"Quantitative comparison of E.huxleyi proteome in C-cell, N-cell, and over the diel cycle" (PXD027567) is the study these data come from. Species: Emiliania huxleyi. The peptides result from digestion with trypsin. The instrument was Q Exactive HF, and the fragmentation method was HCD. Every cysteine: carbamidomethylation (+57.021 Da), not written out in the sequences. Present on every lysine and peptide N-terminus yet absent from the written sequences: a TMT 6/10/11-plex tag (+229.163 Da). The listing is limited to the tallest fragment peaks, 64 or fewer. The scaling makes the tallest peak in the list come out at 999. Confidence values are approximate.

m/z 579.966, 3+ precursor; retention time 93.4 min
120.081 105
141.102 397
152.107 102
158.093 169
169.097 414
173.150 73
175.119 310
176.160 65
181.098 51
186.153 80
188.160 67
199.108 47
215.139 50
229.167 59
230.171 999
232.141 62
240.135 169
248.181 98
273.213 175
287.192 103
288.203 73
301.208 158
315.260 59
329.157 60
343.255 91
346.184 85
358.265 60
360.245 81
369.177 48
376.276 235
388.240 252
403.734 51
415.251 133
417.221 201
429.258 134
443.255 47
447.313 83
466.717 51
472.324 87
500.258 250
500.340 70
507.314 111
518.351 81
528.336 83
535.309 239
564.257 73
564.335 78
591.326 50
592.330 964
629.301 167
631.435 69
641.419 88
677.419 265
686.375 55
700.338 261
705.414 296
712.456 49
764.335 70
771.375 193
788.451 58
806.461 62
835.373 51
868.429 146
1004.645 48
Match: GTFGLTPAAEM(+15.99)ANGR (99%)
Calculated mass: 1736.8719 Da
Intensity explained: 63%
Cleavages seen: 13 of 14
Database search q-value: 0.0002
Measured neutral mass: 1736.876 Da
Order not shown by the fragments: A9-E10
Identified fragments:
120.081	Imm-F
158.093	y1-NH3+
175.119	y1+
230.171	tag ion
232.141	y2+
240.135	internal-PAA
287.192	b1+
329.157	y3-NH3+
346.184	y3+
360.245	a2+
369.177	internal-PAAE
388.240	b2+
417.221	y4+
466.717	y9++
500.258	y5-CH4SO+
507.314	a3+
535.309	b3+
564.257	y5+
564.335	a4+
592.330	b4+
629.301	y6-CH4SO+
677.419	a5+
700.338	y7-CH4SO+
705.414	b5+
764.335	y7+
771.375	y8-CH4SO+
788.451	b6-H2O+
806.461	b6+
835.373	y8+
868.429	y9-CH4SO+